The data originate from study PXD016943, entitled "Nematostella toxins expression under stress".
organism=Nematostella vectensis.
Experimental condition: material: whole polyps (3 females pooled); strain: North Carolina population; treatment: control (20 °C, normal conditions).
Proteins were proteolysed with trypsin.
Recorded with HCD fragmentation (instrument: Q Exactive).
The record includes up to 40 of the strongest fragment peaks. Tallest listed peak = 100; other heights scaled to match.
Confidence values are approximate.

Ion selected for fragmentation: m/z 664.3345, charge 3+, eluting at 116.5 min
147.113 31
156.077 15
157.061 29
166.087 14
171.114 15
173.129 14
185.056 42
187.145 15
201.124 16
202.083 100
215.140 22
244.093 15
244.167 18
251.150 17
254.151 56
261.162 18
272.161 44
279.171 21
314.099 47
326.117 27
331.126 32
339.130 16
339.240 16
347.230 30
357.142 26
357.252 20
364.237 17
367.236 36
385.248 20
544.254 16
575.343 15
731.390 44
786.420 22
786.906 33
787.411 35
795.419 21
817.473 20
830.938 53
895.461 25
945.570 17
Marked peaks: y1 at 147.113, y3 at 347.230, y5 at 575.343, y7 at 817.473, y8 at 945.570, y12²⁺ at 731.390, y13²⁺ at 795.419, y14²⁺ at 830.938, y15²⁺ at 895.461, b2 at 202.083, b3 at 331.126, y5-H2O²⁺ at 279.171, y13-H2O²⁺ at 786.420, y13-NH3²⁺ at 786.906, b2-NH3 at 185.056, b3-NH3 at 314.099, SL-CO internal at 173.129, SL internal at 201.124, NE internal at 244.093, y13-NH3²⁺ iso1 at 787.411
Shortlist:
1. SNEAQC[+57.0215]NEIKELLDSLK, probability 99%
Calculated monoisotopic mass: 1989.9677 Da | Precursor error: +7.0 ppm | Share of listed intensity explained: 58% | Cleavages seen: 9 of 16 | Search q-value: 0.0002 | Protein's organism: Nematostella vectensis | Order not shown by the fragments: S1-N2, C6-I9, E11-L12, L13-D14, S15-L16